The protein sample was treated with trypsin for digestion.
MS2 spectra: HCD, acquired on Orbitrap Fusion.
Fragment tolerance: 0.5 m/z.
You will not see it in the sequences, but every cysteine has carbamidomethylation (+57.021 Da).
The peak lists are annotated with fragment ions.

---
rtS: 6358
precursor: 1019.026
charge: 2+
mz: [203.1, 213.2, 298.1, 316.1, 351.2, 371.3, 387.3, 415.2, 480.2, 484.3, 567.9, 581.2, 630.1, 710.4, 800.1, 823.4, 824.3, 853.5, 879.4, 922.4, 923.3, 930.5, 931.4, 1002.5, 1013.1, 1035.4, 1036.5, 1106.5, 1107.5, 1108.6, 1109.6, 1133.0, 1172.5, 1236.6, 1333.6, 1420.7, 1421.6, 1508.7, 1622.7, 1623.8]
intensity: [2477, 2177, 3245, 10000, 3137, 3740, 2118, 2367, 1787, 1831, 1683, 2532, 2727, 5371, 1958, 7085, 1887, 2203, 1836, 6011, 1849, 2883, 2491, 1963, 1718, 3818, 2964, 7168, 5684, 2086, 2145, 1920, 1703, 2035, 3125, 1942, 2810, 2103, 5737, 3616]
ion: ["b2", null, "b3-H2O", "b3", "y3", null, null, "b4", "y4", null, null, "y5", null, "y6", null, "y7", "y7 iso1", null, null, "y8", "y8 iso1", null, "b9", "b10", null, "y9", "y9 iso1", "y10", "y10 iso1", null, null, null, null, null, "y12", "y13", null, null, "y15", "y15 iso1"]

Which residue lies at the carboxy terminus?
That is lysine (K).

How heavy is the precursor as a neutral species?
2036.037 Da; that is (m/z − 1.00728) times 2.

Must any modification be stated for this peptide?
None.

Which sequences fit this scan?
SDIVDSSNLALVIETEFGK 99%

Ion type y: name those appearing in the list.
y3, y4, y5, y6, y7, y8, y9, y10, y12, y13 and y15.